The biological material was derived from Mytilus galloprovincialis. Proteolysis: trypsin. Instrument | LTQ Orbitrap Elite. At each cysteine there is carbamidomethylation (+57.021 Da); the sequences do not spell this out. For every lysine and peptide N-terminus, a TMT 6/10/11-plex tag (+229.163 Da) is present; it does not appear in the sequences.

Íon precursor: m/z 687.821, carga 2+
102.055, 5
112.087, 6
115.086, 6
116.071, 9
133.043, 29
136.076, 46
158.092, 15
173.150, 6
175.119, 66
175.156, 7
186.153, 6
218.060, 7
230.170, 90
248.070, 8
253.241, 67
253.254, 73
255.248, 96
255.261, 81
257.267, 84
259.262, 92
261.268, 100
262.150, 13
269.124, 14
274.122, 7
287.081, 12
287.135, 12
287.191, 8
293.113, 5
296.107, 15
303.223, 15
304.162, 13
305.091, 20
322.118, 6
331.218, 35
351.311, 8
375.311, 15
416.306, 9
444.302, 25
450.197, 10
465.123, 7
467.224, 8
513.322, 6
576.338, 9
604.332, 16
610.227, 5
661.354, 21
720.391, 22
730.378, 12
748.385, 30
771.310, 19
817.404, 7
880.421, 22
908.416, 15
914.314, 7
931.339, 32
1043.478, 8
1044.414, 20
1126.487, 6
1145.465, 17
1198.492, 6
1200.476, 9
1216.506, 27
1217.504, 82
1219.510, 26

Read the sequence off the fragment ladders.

In neutral form, the 2+ precursor at m/z 687.821 has a mass of 1373.627 Da.

The y ladder begins at 19.018 (water plus a proton) and is read from the C-terminus:
y1 175.119: +156.101 = R
y2 304.162: +129.043 = E
y3 467.224: +163.062 = Y
y ion 771.310: +304.086 = an unread stretch
y ion 931.339: +160.029 = C(+57.02)
y ion 1044.414: +113.075 = L/I
Intact peptide (MH+) less the final y ion: 330.22 = T with the terminal +229.16

b ladder, starting at 1.007 for a proton, read from the N-terminus:
b1 331.218: +330.211 = T with the terminal +229.16
b2 444.302: +113.084 = L/I
b3 604.332: +160.030 = C(+57.02)
b4 661.354: +57.022 = G
b5 748.385: +87.031 = S
b6 908.416: +160.031 = C(+57.02)
Gap from the last b ion to MH+ - H2O: 448.21 = an unread stretch

Result: TICGSCYER, 1373.627 Da (calculated). These steps cannot tell L from I.

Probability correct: 99%
Marked peaks: y1+ (175.119), y2+ (304.162), y3+ (467.224), y6+ (771.310), y7+ (931.339), y8+ (1044.414), b1+ (331.218), b2+ (444.302), b3+ (604.332), b4+ (661.354), b5+ (748.385), b6+ (908.416), y1-NH3+ (158.092), y2-NH3+ (287.135), y3-NH3+ (450.197), y4-NH3+ (610.227), y7-NH3+ (914.314), b5-H2O+ (730.378), a1+ (303.223), a2+ (416.306), a3+ (576.338), a5+ (720.391), a6+ (880.421), int(CGS-H2O) (287.081), int(CGS) (305.091), int(CGSC) (465.123), immonium E (102.055), immonium R-NH3 (112.087), immonium C(cam) (133.043), immonium Y (136.076), intact tag (230.170)